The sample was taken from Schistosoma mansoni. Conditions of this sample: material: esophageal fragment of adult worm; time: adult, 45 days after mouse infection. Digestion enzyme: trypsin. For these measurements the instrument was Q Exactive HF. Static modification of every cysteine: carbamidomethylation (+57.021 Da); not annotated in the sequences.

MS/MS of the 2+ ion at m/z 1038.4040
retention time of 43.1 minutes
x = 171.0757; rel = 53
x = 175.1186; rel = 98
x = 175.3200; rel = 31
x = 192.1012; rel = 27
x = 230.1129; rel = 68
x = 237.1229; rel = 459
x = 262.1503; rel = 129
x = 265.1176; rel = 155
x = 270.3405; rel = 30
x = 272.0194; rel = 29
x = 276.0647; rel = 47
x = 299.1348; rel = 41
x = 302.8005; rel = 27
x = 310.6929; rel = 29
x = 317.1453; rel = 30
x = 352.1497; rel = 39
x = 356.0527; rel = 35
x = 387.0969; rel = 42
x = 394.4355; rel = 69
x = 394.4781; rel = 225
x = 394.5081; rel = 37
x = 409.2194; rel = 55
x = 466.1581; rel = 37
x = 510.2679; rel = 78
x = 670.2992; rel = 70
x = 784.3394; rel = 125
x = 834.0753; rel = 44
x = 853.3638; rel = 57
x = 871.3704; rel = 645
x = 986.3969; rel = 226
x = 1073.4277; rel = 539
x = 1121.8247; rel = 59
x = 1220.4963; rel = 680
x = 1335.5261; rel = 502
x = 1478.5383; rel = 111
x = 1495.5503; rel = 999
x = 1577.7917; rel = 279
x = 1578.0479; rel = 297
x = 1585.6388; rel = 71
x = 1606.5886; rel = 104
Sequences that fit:
1. TYSTQCDFSDSNCTFSR 99%
Modifications: only the fixed ones
Formula: C84H122N24O34S2
Calculated monoisotopic mass: 2074.7997 Da
Precursor mass error: -3.0 ppm
Share of listed intensity explained: 79%
Cleavages seen: 14 of 16
Protein's organism: Schistosoma mansoni
Residues the ladder does not order: T1-Y2, T4-Q5
Annotation:
  1495.5503 y12
  1220.4963 y10
  871.3704 y7
  1073.4277 y9
  1335.5261 y11
  237.1229 a2
  986.3969 y8
  265.1176 b2
  262.1503 y2
  784.3394 y6
  1478.5383 y12-NH3
  1606.5886 y13-NH3
  175.1186 y1
  510.2679 y4
  670.2992 y5
  230.1129 int(TQ)
  853.3638 y7-H2O
  409.2194 y3
  276.0647 int(CD)
  299.1348 int(STQ-H2O)
  352.1497 b3
  317.1453 int(STQ)